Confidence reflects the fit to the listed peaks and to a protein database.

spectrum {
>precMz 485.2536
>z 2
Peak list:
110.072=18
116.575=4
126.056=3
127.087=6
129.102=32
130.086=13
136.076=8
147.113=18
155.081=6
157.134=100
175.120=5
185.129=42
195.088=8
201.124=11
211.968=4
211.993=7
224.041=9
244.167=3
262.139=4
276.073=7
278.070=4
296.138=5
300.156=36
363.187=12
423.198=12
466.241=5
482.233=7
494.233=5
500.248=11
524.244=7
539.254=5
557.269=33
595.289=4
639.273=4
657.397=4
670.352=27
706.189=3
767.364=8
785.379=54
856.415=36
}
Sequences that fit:
- LADLGHTDK, probability 99%
Modifications: none | Molecular formula: C41H68N12O15 | Calculated mass: 968.4927 Da | Cleavages seen: 8 of 8 | Species: Bacillus subtilis | Measured neutral mass: 968.493 Da
Fragment ions: {"147.113": "y1+", "262.139": "y2+", "363.187": "y3+", "500.248": "y4+", "557.269": "y5+", "670.352": "y6+", "785.379": "y7+", "856.415": "y8+", "185.129": "b2+", "300.156": "b3+", "129.102": "y1-H2O+", "130.086": "y1-NH3+", "482.233": "y4-H2O+", "539.254": "y5-H2O+", "767.364": "y7-H2O+", "157.134": "a2+", "195.088": "GH internal", "296.138": "GHT internal", "423.198": "DLGH internal", "110.072": "imm. H"}

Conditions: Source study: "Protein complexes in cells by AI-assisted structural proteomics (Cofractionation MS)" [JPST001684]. The specimen is from Bacillus subtilis subsp. subtilis str. 168. Recorded for this sample: strain: 168. Proteolysis was carried out with trypsin. Analysis was carried out on Q Exactive.